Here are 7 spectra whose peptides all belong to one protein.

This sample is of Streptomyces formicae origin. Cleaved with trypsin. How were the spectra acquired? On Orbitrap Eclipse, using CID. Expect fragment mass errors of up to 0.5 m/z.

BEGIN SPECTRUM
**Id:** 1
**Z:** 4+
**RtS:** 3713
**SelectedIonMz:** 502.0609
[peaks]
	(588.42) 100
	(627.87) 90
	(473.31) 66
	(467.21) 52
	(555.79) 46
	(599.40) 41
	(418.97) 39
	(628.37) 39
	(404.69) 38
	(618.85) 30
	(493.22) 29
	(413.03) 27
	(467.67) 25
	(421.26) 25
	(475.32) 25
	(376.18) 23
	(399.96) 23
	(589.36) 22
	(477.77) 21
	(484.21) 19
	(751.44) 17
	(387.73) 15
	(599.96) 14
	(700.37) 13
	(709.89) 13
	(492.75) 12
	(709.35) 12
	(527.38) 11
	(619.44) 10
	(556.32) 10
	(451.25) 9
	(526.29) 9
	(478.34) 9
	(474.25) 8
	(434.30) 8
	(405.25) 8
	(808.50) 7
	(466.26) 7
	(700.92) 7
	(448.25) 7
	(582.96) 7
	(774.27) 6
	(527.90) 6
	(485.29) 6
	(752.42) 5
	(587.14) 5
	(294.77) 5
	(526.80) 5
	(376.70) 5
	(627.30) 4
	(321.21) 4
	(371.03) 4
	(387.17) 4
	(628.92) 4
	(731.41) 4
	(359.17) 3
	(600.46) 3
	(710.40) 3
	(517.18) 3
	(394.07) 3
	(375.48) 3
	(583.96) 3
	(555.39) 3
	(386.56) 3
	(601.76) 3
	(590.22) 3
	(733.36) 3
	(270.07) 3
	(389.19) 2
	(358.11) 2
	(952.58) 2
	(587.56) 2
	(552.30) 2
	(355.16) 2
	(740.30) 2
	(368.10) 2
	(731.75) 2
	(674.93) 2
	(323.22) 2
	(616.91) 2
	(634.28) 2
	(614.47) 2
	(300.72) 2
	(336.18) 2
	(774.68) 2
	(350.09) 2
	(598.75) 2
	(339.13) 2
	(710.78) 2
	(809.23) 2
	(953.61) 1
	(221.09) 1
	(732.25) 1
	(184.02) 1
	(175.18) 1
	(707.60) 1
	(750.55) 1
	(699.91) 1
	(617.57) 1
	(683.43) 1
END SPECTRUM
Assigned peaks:
  451.25 y1 +K[+304.2071]
  421.26 y4++ +PHR
  477.77 y5++ +L
  527.38 y6++ +V
  555.79 y7++ +G
  599.40 y8++ +S
  399.96 y8+++
  627.87 y9++ +G
  418.97 y9+++
  709.89 y10++ +Y
  473.31 y10+++
  475.32 b2 +[+304.2071]-VA
  588.42 b3 +L
  751.44 b4 +Y
  808.50 b5 +G
  952.58 b7 +SG
  526.29 b8++ +V
  434.30 y1-NH3
  618.85 y9-H2O++
  376.18 a1 or b4++
  700.37 b11++ or y10-H2O++
  589.36 b3 isotope
  752.42 b4 isotope
  953.61 b7 isotope
Best hit: [+304.2071]-VALYGSGVLPHRK[+304.2071]
Chance of being right: 99%
Competing matches: none

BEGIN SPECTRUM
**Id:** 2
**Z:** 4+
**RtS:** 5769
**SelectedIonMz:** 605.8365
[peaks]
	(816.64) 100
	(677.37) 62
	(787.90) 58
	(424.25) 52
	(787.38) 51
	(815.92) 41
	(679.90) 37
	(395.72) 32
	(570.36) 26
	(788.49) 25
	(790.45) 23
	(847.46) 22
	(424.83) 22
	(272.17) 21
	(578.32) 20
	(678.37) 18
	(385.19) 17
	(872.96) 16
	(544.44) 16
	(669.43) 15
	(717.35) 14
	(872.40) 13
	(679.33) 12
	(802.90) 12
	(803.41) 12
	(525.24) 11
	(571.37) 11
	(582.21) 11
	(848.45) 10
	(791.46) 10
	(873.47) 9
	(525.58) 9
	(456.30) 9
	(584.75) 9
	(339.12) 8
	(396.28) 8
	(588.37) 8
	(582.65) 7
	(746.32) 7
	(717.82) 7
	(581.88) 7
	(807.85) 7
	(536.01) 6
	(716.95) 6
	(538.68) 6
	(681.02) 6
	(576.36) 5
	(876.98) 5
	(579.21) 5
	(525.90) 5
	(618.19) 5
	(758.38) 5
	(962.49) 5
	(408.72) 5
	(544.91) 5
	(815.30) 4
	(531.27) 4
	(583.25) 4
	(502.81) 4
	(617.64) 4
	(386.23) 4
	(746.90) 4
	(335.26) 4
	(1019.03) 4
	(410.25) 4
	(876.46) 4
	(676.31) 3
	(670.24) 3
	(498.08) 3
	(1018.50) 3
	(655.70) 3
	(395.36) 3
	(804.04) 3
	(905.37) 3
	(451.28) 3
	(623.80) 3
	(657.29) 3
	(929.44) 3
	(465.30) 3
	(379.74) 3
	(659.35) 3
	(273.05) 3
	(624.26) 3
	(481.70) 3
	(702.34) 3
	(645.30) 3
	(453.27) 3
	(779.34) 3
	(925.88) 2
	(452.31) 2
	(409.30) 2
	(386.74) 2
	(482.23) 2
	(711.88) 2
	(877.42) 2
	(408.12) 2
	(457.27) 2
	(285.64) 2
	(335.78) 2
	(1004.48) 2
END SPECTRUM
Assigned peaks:
  272.17 y2 +PR
  385.19 y3 +L
  456.30 y4 +A
  570.36 y5 +N
  669.43 y6 +V
  787.90 y14++
  815.92 y15++ +G
  872.96 y16++ +L
  578.32 b3 +[+304.2071]-SDA
  677.37 b4 +V
  790.45 b5 +L
  395.72 b5++
  847.46 b6 +G
  424.25 b6++
  802.90 b13++
  659.35 b4-H2O
  386.23 y3 isotope
  457.27 y4 isotope
  571.37 y5 isotope
  579.21 b3 isotope
  670.24 y6 isotope
  678.37 b4 isotope
  791.46 b5 isotope
  848.45 b6 isotope
Best hit: [+304.2071]-SDAVLGPYGAQQLFVNALPR
Chance of being right: 99%
Competing matches: none

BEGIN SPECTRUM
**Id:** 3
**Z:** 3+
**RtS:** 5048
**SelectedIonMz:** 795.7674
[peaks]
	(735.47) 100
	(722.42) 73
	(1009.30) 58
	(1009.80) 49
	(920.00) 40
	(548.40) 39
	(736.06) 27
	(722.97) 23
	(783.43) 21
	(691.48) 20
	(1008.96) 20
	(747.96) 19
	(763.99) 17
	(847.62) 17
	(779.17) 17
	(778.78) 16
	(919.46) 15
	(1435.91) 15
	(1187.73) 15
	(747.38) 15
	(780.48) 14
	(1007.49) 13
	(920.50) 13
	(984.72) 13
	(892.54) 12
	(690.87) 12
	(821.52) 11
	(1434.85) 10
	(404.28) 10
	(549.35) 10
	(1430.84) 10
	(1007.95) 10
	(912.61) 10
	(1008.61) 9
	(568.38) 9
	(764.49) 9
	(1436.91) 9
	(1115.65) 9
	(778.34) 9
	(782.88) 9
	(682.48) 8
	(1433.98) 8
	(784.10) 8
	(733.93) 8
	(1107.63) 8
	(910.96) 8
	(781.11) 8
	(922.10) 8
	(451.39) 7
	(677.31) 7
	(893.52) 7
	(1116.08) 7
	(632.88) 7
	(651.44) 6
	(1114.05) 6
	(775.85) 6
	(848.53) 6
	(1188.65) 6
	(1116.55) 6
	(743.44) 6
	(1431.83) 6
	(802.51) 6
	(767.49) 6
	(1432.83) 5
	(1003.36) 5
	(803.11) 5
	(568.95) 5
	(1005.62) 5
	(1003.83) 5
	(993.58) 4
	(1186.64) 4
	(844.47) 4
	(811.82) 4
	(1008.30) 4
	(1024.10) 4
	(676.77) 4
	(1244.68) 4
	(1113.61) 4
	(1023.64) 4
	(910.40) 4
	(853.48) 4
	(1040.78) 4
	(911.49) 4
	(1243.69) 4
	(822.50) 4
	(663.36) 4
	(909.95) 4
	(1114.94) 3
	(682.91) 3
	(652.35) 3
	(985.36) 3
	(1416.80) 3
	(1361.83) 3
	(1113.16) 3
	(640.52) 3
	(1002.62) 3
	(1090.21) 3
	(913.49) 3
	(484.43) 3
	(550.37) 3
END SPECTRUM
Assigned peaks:
  451.39 y1 +K[+304.2071]
  548.40 y2 +P
  663.36 y3 +D
  764.49 y4 +T
  821.52 y5 +G
  892.54 y6 +A
  1005.62 y7 +L
  640.52 b3 +[+304.2071]-FMG
  1002.62 b6 +AYQ
  1115.65 b7 +L
  1186.64 b8 +A
  1243.69 b9 +G
  690.87 b10++ +H
  782.88 b12++ +LA
  919.46 b15++ +GTD
  549.35 y2 isotope
  822.50 y5 isotope
  893.52 y6 isotope
Best hit: [+304.2071]-FMGAYQLAGHLAGTDPK[+304.2071]
Chance of being right: 99%
Competing matches: none

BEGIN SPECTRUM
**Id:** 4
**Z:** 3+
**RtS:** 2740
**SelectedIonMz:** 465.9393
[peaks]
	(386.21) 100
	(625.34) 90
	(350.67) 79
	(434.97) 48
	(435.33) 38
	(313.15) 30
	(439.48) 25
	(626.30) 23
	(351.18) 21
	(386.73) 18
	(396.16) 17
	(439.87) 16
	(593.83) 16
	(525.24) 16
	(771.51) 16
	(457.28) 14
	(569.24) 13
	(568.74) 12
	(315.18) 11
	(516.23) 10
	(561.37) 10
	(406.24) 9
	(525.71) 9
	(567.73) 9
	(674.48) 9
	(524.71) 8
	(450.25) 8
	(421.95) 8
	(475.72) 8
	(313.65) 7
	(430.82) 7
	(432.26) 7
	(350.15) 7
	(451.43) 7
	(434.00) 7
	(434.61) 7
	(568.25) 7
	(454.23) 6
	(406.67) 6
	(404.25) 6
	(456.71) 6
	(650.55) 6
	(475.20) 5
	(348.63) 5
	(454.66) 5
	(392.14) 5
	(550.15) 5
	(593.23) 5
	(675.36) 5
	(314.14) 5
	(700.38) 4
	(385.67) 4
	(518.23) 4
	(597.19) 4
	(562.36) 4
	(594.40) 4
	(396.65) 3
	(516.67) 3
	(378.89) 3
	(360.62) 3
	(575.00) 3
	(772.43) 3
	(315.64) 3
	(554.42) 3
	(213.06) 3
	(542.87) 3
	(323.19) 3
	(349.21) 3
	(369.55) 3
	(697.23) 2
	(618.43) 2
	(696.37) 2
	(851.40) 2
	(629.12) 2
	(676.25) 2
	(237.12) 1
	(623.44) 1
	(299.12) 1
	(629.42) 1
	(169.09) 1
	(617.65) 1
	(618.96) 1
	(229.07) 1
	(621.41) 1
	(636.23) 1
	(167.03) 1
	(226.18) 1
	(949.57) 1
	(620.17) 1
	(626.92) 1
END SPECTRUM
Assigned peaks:
  457.28 y5
  625.34 y7 +PA
  313.15 y7++
  696.37 y8 +A
  404.25 b1 +[+304.2071]-V
  315.18 b3++ +PQ
  700.38 b4 +A
  350.67 b4++
  771.51 b5 +A
  386.21 b5++
  434.97 b6++ +P
  626.30 y7 isotope
  772.43 b5 isotope
Best hit: [+304.2071]-VPQAAPAPGGAR
Chance of being right: 99%
Competing matches: none

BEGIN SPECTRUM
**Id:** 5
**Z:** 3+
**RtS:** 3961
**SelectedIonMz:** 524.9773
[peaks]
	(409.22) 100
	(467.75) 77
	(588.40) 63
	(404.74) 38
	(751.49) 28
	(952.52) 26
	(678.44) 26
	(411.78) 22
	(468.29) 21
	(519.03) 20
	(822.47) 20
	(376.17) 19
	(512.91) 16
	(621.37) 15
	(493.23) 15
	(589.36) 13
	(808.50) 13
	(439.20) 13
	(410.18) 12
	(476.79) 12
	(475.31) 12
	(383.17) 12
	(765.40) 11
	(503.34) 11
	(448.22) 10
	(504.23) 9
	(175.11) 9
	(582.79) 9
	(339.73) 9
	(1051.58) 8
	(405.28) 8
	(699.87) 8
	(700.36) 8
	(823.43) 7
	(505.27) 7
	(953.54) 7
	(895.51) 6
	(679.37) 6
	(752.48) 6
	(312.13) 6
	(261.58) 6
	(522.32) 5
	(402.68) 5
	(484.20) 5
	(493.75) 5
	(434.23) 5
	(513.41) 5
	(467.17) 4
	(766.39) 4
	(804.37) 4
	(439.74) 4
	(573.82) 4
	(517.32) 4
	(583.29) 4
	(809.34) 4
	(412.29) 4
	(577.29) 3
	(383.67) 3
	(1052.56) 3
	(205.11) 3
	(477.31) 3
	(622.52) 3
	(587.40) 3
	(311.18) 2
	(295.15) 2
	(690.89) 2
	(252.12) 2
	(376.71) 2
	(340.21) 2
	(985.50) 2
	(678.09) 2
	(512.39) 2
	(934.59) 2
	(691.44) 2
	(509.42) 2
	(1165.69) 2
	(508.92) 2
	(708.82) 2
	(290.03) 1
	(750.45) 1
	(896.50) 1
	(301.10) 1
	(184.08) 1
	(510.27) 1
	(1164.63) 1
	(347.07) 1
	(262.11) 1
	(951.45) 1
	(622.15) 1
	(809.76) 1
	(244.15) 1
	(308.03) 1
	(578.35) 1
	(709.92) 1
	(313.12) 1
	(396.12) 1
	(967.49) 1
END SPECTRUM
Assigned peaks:
  175.11 y1 +R
  312.13 y2 +H
  409.22 y3 +P
  205.11 y3++
  522.32 y4 +L
  621.37 y5 +V
  311.18 y5++
  678.44 y6 +G
  339.73 y6++
  765.40 y7 +S
  383.17 y7++
  822.47 y8 +G
  411.78 y8++
  985.50 y9 +Y
  493.23 y9++
  475.31 b2 +[+304.2071]-VA
  588.40 b3 +L
  751.49 b4 +Y
  808.50 b5 +G
  404.74 b5++
  895.51 b6 +S
  448.22 b6++
  952.52 b7 +G
  476.79 b7++
  1051.58 b8 +V
  582.79 b9++ +L
  699.87 b11++ +PH
  295.15 y2-NH3
  439.20 b6-H2O++
  467.75 b7-H2O++
  517.32 b8-H2O++
  573.82 b9-H2O++
  690.89 b11-H2O++
  519.03 parent-H2O+++
  410.18 y3 isotope
  589.36 b3 isotope
  679.37 y6 isotope
  752.48 b4 isotope
  766.39 y7 isotope
  809.34 b5 isotope
  823.43 y8 isotope
  896.50 b6 isotope
  953.54 b7 isotope
  1052.56 b8 isotope
Best hit: [+304.2071]-VALYGSGVLPHR
Chance of being right: 99%
Competing matches: none

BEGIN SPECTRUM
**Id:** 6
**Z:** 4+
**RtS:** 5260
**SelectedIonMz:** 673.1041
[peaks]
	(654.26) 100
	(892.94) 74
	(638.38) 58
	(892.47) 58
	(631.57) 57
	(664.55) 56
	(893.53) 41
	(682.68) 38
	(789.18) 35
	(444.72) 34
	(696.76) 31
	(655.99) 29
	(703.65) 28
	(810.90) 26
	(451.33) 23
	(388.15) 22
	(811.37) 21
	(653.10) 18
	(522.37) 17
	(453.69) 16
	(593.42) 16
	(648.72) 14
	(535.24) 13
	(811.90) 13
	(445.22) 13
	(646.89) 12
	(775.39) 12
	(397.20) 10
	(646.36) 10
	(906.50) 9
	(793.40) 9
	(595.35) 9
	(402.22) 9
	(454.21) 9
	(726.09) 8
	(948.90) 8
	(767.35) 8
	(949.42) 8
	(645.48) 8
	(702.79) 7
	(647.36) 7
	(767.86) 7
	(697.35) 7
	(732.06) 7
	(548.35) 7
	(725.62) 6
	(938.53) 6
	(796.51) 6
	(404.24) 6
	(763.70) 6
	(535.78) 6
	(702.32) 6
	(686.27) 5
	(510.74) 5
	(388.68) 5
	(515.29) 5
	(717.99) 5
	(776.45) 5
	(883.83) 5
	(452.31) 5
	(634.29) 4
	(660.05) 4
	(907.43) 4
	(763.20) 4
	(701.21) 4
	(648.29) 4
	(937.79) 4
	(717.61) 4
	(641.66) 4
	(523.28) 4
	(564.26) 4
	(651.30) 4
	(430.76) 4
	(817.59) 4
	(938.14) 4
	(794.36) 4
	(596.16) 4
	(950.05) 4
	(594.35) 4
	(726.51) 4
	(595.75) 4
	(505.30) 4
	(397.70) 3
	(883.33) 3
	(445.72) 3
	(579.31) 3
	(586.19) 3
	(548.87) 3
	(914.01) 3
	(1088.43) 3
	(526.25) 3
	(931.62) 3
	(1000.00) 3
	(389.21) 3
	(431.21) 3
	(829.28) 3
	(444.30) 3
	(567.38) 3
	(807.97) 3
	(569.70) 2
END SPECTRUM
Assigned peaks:
  402.22 y3 +VQR
  515.29 y4 +L
  646.36 y11++
  810.90 y14++ +SEI
  892.94 y15++ +Y
  595.35 y15+++
  404.24 b1 +[+304.2071]-V
  564.26 b2 +C[+57.0215]
  793.40 b4 +QT
  906.50 b5 +L
  775.39 b4-H2O
  664.55 a3
  794.36 b4 isotope
  907.43 b5 isotope
Best hit: [+304.2071]-VC[+57.0215]QTLYSEIPHEVQDALVQR
Chance of being right: 99%
Competing matches: none

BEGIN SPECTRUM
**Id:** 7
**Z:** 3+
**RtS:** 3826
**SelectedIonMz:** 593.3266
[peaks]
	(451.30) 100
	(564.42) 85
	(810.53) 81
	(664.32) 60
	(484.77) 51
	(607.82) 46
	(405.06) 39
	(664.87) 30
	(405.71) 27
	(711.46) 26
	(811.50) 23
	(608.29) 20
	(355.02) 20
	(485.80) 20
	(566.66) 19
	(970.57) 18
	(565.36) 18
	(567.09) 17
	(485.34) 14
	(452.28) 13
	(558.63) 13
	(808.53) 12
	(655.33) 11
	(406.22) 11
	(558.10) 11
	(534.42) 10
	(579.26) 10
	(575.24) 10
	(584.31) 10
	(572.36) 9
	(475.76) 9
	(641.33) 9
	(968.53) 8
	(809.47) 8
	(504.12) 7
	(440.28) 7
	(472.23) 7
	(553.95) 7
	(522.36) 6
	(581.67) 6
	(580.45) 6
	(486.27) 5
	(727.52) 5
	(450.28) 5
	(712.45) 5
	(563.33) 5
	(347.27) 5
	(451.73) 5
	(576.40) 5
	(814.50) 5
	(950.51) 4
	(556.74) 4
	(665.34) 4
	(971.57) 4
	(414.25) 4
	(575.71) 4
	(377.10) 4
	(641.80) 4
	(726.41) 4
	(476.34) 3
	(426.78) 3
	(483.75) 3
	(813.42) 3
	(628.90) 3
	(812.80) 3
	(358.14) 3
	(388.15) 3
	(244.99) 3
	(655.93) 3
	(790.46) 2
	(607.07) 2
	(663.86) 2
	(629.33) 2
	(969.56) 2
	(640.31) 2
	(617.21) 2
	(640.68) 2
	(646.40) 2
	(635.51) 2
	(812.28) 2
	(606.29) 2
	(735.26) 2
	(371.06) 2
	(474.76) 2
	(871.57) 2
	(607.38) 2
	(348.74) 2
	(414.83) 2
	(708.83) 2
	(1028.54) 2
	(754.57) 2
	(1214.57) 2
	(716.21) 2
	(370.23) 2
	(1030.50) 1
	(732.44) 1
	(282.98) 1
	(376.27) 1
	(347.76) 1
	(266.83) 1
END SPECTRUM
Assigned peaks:
  451.30 y1 +K[+304.2071]
  564.42 y2 +L
  808.53 y4 +DE
  968.53 y5 +C[+57.0215]
  484.77 y5++
  376.27 b1 +[+304.2071]-A
  711.46 b4 +YTA
  810.53 b5 +V
  405.71 b5++
  970.57 b6 +C[+57.0215]
  607.82 b8++ +DE
  664.32 b9++ +L
  950.51 y5-H2O
  475.76 y5-H2O++
  655.33 b9-H2O++
  534.42 y6++ or b7-H2O++
  565.36 y2 isotope
  712.45 b4 isotope
  809.47 y4 isotope
  811.50 b5 isotope
  969.56 y5 isotope
  971.57 b6 isotope
Best hit: [+304.2071]-AYTAVC[+57.0215]DELK[+304.2071]
Chance of being right: 99%
Competing matches: none

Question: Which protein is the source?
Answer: Uncharacterized protein (KY5_6407c, A0A291QJ05).

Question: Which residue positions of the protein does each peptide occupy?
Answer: VPQAAPAPGGAR (13-24), VCQTLYSEIPHEVQDALVQR (60-79), FMGAYQLAGHLAGTDPK (177-193), VALYGSGVLPHR (273-284), VALYGSGVLPHRK (273-285), AYTAVCDELK (407-416), SDAVLGPYGAQQLFVNALPR (457-476).

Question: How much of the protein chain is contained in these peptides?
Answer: Residues covered: 92; residues in the protein: 525; coverage: 18%.